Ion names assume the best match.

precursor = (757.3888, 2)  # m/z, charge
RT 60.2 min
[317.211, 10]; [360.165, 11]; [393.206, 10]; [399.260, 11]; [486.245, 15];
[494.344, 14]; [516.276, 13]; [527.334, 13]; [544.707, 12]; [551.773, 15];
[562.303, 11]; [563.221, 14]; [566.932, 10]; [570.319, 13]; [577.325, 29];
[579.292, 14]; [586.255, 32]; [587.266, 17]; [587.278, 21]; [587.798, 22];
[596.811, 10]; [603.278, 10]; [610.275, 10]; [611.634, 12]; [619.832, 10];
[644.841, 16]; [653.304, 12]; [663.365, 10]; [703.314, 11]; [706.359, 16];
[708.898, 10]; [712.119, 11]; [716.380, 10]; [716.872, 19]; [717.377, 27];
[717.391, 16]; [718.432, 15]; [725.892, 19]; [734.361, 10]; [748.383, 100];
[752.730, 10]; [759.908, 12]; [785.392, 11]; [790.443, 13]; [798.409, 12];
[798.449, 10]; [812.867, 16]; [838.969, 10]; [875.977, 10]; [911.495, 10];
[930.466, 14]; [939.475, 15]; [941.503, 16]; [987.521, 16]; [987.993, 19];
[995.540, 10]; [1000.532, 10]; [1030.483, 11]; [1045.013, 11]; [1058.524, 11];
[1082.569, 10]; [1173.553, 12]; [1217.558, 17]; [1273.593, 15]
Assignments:
748.383 parent-H2O^2
586.255 b5-NH3
587.278 y9^2
570.319 y4
1173.553 y9
798.409 y6
1058.524 y8
603.278 b5
911.495 y7
Likeliest peptide: QLVDM[Oxidation]LNNYFIK - 90%
Modified residues: oxidation on M5
Theoretical neutral mass: 1512.7647 Da
Share of listed intensity explained: 23%
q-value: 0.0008
Protein match: Ubiquitin D (LOC786987, A0AAA9S5I2)
Taxon: Bos taurus

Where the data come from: The sample was sourced from Bos taurus. Conditions of this sample: material: feces; setting: rewilded free-ranging herd, forest and coastal foraging; extract: microbial cell protein, in-gel tryptic digest. The digestion used trypsin. Instrument for these spectra: timsTOF Pro.